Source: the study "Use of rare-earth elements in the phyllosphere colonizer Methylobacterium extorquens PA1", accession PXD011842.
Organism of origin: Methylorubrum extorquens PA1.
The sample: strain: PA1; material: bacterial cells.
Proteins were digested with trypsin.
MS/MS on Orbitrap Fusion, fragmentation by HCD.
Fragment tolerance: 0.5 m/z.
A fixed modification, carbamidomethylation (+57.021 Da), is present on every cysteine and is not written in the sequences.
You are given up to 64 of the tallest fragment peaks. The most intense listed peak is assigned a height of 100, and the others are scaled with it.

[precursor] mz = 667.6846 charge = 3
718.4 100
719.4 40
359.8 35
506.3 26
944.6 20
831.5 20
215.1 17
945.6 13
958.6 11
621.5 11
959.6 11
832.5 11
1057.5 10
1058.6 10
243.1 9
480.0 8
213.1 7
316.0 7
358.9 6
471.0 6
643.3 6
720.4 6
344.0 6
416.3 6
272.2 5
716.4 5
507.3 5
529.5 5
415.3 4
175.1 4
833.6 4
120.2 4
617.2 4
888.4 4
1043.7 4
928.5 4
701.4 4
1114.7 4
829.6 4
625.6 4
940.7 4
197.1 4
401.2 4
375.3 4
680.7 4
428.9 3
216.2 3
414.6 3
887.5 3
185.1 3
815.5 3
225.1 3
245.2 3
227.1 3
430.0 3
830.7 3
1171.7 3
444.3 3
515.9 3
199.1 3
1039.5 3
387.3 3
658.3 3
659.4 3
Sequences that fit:
1) EIVGDEPFAVLLPDMLSR, probability 99%
Elemental formula: C90H145N21O28S | Calculated monoisotopic mass: 2000.0289 Da | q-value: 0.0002 | Protein match: UTP--glucose-1-phosphate uridylyltransferase (galU, A0A2N9AP30) | Residues: 125-142 | Taxon: Methylorubrum extorquens | Neutral mass: 2000.032 Da | Stretches of unproven order: E1-I2, V3-E6, P7-F8, L16-S17
Peaks accounted for:
120.2 → Imm-F
175.1 → y(1)
215.1 → a(2)
225.1 → b(2)-18
243.1 → b(2)
359.8 → y(6)^2
375.3 → y(3)
480.0 → b(9)^2
506.3 → y(4)
507.3 → y(4) isotope
529.5 → b(10)^2
621.5 → y(5)
643.3 → b(6)
701.4 → y(6)-17
718.4 → y(6)
719.4 → y(6) isotope
831.5 → y(7)
832.5 → y(7) isotope
887.5 → b(8)
944.6 → y(8)
945.6 → y(8) isotope
958.6 → b(9)
1039.5 → b(10)-18
1043.7 → y(9)
1057.5 → b(10)
1114.7 → y(10)